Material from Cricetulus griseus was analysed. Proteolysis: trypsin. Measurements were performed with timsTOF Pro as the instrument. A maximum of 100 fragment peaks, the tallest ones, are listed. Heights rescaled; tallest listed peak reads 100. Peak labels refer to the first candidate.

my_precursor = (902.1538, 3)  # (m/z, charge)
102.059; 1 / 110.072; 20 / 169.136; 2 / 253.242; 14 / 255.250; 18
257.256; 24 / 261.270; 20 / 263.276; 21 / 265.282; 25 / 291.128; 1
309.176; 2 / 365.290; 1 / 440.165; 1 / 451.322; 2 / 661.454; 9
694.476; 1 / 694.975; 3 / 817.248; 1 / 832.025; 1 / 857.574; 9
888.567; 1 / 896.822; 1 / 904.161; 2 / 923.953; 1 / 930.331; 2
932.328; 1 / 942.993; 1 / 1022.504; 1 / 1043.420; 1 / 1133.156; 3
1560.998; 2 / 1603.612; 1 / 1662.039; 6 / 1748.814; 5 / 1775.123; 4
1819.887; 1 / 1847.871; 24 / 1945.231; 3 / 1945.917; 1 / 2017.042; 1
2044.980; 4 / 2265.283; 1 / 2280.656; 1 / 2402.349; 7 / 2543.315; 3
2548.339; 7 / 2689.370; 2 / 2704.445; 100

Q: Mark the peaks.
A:
451.322	y1
661.454	y3
857.574	y5
694.975	y7(2+)
1560.998	y9
1662.039	y10
1775.123	y11
1945.231	y13
2265.283	y15
1133.156	y15(2+)
2402.349	y16
440.165	b3
817.248	b6
930.331	b7
1043.420	b8
1748.814	b12
1847.871	b13
1022.504	b15(2+)
1819.887	a13
2704.445	precursor
110.072	immonium H

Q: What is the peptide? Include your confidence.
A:
1. [Acetyl]-MEHC[Carbamidomethyl]C[Carbamidomethyl]GLITGDK[TMTpro]VPVPLK[TMTpro] [high]